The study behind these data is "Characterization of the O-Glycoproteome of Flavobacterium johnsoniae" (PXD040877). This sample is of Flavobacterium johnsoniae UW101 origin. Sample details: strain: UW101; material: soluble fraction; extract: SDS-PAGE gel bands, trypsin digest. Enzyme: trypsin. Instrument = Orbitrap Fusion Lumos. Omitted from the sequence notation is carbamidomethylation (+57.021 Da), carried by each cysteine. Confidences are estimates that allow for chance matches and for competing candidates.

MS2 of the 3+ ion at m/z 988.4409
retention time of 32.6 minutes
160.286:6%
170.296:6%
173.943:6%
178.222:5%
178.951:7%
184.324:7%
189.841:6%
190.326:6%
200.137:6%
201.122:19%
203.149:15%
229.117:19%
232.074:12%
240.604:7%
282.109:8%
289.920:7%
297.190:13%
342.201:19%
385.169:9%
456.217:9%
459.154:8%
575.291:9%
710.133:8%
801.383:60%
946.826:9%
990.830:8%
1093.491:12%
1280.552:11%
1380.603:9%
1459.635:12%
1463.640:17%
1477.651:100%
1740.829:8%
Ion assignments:
203.15 y1 +R[Dimethyl]
575.29 y4 +AWD
801.38 y6 +PE
1093.49 y8 +YE
1380.60 y11 +TGE
1477.65 y12 +P
229.12 b2 +LD
342.20 b3 +I
1459.64 y12-H2O
201.12 a2
200.14 int(AK)
232.07 int(AC)
297.19 int(PAK)
385.17 int(PTGE)
Proposed peptide: LDIACNNAGM[Oxidation]GGPAKPTGEYEPEAWDR[Dimethyl], probability 40% / another sequence or form, probability 60%